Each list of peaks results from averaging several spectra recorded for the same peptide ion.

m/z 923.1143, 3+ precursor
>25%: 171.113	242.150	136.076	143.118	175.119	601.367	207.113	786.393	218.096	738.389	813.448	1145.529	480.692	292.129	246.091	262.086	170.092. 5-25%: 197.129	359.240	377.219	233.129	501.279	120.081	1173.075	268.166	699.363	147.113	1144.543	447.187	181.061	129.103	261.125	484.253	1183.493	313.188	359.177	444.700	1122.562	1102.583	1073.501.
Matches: {"GLAYAPYADLVWC(cam)ET(prop)STPDLELAR": "90%"}
Mods: carbamidomethylation on C13 and propionylation on T15 | Monoisotopic mass: 2766.3211 Da | Matched intensity: 50% | Backbone bonds with an ion: 6 of 23 | Protein match: Isocitrate lyase (aceA, P0A9G6) | Protein positions: 276-299 | Order not fixed by the main ion series: G1-L2, Y4-T17, P18-D19, L20-E21, L22-A23
Peak identities: 171.11 is b2, 242.15 is b3, 136.08 is imm Y, 143.12 is a2, 175.12 is y1, 601.37 is y5, 813.45 is y7, 359.24 is y3, 233.13 is internal PY-28, 699.36 is y6-17, 447.19 is internal PYAD, 261.13 is internal PY

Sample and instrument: Taxonomy: Escherichia coli. Acquired with HCD fragmentation.